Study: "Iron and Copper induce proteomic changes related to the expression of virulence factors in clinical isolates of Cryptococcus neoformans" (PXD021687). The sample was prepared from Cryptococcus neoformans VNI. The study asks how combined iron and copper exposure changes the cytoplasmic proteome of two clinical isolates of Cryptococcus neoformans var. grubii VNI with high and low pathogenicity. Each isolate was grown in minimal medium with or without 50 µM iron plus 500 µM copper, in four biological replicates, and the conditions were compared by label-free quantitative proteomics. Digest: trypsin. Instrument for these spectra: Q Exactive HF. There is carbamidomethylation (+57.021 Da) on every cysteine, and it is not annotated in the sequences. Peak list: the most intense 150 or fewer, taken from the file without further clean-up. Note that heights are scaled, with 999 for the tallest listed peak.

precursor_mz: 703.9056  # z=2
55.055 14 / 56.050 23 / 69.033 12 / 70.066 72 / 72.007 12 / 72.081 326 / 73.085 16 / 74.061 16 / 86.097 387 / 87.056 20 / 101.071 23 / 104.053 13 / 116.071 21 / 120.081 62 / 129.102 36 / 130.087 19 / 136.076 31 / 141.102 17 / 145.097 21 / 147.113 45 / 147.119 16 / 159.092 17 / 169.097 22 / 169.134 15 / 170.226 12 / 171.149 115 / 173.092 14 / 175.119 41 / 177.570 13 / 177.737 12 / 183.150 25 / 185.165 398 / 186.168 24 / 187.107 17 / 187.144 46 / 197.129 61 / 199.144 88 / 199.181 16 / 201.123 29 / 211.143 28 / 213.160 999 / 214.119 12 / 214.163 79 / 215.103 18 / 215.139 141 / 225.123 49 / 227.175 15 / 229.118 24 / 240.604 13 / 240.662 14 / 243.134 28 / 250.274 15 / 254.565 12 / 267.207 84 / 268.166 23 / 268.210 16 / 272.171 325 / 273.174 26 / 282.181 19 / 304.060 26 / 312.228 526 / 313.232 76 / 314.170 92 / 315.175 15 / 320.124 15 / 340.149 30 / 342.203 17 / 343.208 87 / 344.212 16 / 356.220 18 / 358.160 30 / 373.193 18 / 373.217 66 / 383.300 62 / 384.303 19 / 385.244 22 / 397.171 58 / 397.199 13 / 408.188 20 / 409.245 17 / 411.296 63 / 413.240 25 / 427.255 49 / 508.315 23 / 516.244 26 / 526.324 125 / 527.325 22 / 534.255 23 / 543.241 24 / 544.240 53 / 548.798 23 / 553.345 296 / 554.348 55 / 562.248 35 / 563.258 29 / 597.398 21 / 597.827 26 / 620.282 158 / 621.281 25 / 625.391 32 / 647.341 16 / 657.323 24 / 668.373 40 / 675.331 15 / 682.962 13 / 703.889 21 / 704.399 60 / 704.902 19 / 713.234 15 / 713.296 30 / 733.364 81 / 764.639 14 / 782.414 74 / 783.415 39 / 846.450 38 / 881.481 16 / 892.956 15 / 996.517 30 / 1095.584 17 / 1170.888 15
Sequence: VLVVDVNDPLAPR (prob. 99%)
Elemental formula: C63H107N17O19 | Precursor error: +2.7 ppm | Share of listed intensity explained: 70% | Protein match: Inorganic pyrophosphatase (CNAG_02545, J9VM09) | Residues: 178-190 | Taxon: Cryptococcus neoformans | Precursor neutral mass: 1405.797 Da | Order not shown by the fragments: V1-L2, P9-L10
Labelled peaks: imm P at 70.066, imm V at 72.081, imm V M+1 at 73.085, imm L/I at 86.097, imm N at 87.056, AP-CO internal at 141.102, AP internal at 169.097, VV-CO internal at 171.149, y1+ at 175.119, PL-CO internal at 183.150, a2+ at 185.165, a2+ M+1 at 186.168, VD-CO internal at 187.107, VV internal at 199.144, PL internal at 211.143, b2+ at 213.160, VN internal at 214.119, b2+ M+1 at 214.163, VD internal at 215.103, y2+ at 272.171, y2+ M+1 at 273.174, PLA internal at 282.181, b3+ at 312.228, b3+ M+1 at 313.232, VVD internal at 314.170, VVD internal M+1 at 315.175, y3+ at 343.208, y3+ M+1 at 344.212, a4+ at 383.300, a4+ M+1 at 384.303, b4+ at 411.296, VVDV internal at 413.240, LVVD internal at 427.255, b5-H2O+ at 508.315, b5+ at 526.324, b5+ M+1 at 527.325, y5+ at 553.345, y5+ M+1 at 554.348, a6+ at 597.398, y11++ at 597.827, b6+ at 625.391, y6+ at 668.373, y7+ at 782.414, y7+ M+1 at 783.415, y8+ at 881.481, y9+ at 996.517, y10+ at 1095.584